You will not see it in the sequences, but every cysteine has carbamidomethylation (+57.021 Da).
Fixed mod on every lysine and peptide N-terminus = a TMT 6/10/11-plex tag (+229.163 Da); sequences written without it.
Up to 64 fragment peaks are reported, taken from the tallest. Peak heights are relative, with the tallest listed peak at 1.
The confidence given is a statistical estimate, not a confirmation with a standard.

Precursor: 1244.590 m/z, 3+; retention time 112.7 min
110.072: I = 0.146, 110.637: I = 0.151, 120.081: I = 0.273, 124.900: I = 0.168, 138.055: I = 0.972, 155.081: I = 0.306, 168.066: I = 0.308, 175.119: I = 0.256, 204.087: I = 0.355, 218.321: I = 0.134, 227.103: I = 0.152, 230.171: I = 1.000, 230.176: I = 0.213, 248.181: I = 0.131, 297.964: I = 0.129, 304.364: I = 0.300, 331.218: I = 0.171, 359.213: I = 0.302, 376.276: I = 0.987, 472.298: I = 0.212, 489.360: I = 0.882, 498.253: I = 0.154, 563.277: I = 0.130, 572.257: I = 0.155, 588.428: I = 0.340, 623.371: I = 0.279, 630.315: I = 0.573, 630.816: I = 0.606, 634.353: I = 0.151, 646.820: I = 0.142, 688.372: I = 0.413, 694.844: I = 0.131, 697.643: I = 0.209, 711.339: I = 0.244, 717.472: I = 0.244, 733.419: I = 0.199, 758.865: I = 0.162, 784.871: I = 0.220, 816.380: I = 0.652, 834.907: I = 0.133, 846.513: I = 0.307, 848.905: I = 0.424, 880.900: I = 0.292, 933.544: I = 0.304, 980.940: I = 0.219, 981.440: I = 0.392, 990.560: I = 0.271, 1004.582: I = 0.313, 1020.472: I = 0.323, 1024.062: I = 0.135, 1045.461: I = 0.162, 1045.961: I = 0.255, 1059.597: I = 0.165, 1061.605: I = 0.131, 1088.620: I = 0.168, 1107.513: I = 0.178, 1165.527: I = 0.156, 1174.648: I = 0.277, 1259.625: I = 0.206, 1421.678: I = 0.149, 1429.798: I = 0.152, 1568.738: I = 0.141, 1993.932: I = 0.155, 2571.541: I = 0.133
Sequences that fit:
  ELTDRNWDQEDEAEEVGTFSM[+15.9949]ASEEVLK - 99%
PTMs: oxidation on M21
Elemental formula: C153[13C]8H249N37[15N]2O60S
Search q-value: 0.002
Order not fixed by the main ion series: T3-D4, R5-D8, Q9-E10, A13-E14, V16-M21
Marked peaks: 230.17 = whole tag; 376.28 = y1; 489.36 = y2; 816.38 = b11²⁺; 630.82 = b8²⁺ iso1; 630.32 = b8²⁺; 688.37 = b4; 981.44 = b14²⁺ iso1; 588.43 = y3; 1004.58 = y7; 846.51 = y5; 933.54 = y6; 359.21 = b1; 880.90 = b12²⁺; 1174.65 = y9-CH4SO; 120.08 = F immonium; 1045.96 = b15²⁺ iso1; 717.47 = y4; 980.94 = b14²⁺; 472.30 = b2; 1259.63 = b8; 331.22 = a1; 758.87 = b10²⁺; 1045.46 = b15²⁺; 1165.53 = b18-NH3²⁺; 572.26 = int. DRNW

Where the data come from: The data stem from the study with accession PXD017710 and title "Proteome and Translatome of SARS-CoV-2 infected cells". Sample species: Homo sapiens. Conditions of this sample: run type: fraction series; material: cells; fraction: 2. Digestion protease: trypsin. Tandem mass spectra were obtained on Q Exactive HF by means of HCD fragmentation.